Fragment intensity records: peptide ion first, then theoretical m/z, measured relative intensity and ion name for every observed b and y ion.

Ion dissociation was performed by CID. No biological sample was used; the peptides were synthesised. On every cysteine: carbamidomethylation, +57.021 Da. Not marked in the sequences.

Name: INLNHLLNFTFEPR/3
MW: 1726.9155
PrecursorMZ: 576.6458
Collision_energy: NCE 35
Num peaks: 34
175.119 10 y1
228.134 100 b2
272.172 350 y2
274.645 40 y4(2+)
325.169 110 y5(2+)
341.218 20 b3
353.206 20 b6(2+)
398.703 90 y6(2+)
401.214 240 y3
409.748 30 b7(2+)
455.261 40 b4
455.725 100 y7(2+)
466.769 180 b8(2+)
512.267 40 y8(2+)
540.303 250 b9(2+)
548.283 999 y4
568.809 60 y9(2+)
590.827 210 b10(2+)
592.320 40 b5
637.338 30 y10(2+)
649.330 649 y5
664.362 60 b11(2+)
694.359 140 y11(2+)
705.404 120 b6
728.883 80 b12(2+)
750.902 509 y12(2+)
796.399 190 y6
807.923 260 y13(2+)
818.488 180 b7
910.442 110 y7
932.531 120 b8
1023.526 10 y8
1079.600 50 b9
1180.647 10 b10

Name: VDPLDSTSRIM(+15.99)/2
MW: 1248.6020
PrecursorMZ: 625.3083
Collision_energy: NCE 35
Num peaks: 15
279.137 30 y2
425.239 10 b4
435.238 20 y3
486.243 20 b9(2+)
518.261 999 y9(2+)
522.270 40 y4
540.266 30 b5
542.785 10 b10(2+)
575.774 30 y10(2+)
710.350 60 y6
728.346 20 b7
825.377 70 y7
971.479 60 b9
1035.514 30 y9
1084.563 70 b10

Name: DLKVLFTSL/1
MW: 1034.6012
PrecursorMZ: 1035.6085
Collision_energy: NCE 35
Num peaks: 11
320.182 10 y3
357.213 50 b3
456.282 430 b4
569.366 480 b5
580.334 50 y5
679.403 90 y6
716.434 999 b6
807.497 250 y7
817.482 879 b7
904.514 919 b8
920.582 589 y8

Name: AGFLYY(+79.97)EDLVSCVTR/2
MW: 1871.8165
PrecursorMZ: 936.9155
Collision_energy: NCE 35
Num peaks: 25
276.134 20 b3
375.235 30 y3
389.218 20 b4
535.266 150 y4
552.282 30 b5
622.298 999 y5
721.366 280 y6
742.810 40 y11(2+)
795.311 100 b6
799.352 80 y12(2+)
834.450 110 y7
872.886 60 y13(2+)
901.397 70 y14(2+)
924.354 90 b7
949.477 100 y8
1039.381 70 b8
1078.520 150 y9
1152.465 210 b9
1251.533 569 b10
1321.549 240 y10
1338.565 50 b11
1484.613 170 y11
1498.596 10 b12
1597.664 40 b13
1698.712 30 b14

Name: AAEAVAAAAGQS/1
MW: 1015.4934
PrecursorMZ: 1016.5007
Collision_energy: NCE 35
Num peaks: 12
343.161 10 b4
442.230 20 b5
504.241 40 y6
513.267 60 b6
575.278 70 y7
584.304 270 b7
655.341 659 b8
674.347 10 y8
726.378 999 b9
783.400 529 b10
874.427 30 y10
911.458 889 b11